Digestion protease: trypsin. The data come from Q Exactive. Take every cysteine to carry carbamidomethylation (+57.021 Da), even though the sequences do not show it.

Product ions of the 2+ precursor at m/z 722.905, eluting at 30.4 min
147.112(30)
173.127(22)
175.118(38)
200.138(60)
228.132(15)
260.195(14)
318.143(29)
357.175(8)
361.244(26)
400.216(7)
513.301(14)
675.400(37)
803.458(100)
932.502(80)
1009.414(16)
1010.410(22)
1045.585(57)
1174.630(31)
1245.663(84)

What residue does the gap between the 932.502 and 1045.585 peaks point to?
It works out to 113.083, which fits leucine or isoleucine (L/I) (residue mass 113.084).

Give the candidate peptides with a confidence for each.
AKAQ(deam)LEGAGATVSLK
Confidence: firm, 99%

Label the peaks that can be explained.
[(803.458, "y9"), (1245.663, "y13"), (932.502, "y10"), (200.138, "b2"), (1045.585, "y11"), (675.400, "y7"), (1174.630, "y12"), (147.112, "y1"), (260.195, "y2"), (513.301, "b5"), (400.216, "b4")]

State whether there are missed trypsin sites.
Cleavage did not occur after K2; the total is 1.

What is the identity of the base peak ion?
m/z 803.458, ion y9, the last 9 residues (GAGATVSLK), charge 1+.

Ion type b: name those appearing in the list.
b2, b4 and b5.

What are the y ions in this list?
y1, y2, y7, y9, y10, y11, y12 and y13.